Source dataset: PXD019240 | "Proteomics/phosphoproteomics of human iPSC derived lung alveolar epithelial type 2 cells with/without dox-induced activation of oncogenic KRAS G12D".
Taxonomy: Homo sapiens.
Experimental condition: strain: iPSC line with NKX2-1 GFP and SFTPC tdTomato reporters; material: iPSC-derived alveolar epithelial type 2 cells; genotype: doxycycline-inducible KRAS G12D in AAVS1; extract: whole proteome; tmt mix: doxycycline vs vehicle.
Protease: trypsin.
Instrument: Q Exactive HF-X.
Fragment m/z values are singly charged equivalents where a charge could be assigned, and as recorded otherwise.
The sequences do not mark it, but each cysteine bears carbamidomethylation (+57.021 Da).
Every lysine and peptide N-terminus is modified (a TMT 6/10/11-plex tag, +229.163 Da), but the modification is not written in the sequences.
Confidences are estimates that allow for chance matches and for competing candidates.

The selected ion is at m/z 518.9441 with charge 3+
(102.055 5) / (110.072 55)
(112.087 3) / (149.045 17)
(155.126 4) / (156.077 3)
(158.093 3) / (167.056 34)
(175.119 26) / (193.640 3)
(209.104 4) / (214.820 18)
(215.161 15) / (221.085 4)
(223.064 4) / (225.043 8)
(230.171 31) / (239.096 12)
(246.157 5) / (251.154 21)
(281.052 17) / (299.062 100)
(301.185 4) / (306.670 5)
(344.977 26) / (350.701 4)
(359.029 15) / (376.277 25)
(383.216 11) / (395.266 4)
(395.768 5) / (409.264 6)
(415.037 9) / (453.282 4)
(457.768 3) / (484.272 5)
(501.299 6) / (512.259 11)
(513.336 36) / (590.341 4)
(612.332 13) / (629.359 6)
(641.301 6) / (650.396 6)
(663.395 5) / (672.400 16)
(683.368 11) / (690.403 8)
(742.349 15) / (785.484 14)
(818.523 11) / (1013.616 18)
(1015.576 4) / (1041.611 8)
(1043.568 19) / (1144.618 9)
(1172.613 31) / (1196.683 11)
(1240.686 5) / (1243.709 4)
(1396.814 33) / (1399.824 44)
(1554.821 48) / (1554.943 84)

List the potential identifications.
RDQALTEEHAR [confident]

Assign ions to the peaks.
* 110.072 = H immonium
* 1554.821 = p
* 230.171 = intact tag
* 1172.613 = b8
* 175.119 = y1
* 251.154 = b2++
* 1043.568 = b7
* 742.349 = y6
* 612.332 = b3-NH3
* 512.259 = y4
* 383.216 = y3
* 683.368 = b4-NH3
* 1144.618 = a8
* 501.299 = b2
* 641.301 = y5
* 629.359 = b3
* 246.157 = y2
* 484.272 = b2-NH3
* 306.670 = b3-NH3++
* 102.055 = E immonium
* 350.701 = b4++
* 1015.576 = a7
* 158.093 = y1-NH3
* 457.768 = b6++
* 112.087 = R-NH3 immonium
* 193.640 = b1++